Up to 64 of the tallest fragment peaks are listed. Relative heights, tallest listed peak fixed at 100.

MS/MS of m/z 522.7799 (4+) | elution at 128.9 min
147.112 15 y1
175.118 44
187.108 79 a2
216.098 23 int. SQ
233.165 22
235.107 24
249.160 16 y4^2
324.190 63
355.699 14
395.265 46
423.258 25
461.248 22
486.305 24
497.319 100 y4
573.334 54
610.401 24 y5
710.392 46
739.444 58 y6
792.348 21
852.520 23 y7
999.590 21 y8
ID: DVDKSESLSQFLEIPRPK
How sure: fairly confident, 90%
PTMs: none; Formula: C92H150N24O31; Theoretical neutral mass: 2087.0899 Da; Mass error: +0.3 ppm; Measured neutral mass: 2087.090 Da

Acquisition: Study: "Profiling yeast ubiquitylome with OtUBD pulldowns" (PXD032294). Sampled organism(s): Saccharomyces cerevisiae. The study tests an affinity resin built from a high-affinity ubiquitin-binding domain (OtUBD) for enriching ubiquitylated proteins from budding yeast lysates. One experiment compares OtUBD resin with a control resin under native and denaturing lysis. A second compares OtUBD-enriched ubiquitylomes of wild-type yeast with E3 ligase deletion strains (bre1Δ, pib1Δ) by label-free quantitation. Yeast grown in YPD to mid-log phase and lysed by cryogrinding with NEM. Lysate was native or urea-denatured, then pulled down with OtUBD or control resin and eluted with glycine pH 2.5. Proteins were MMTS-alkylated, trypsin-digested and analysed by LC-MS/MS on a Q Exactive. Experimental condition: material: whole cell lysate, affinity pulldown eluate; medium: YPD; time: mid-exponential phase. Proteins were cut into peptides with trypsin. Tandem mass spectra were obtained on Q Exactive.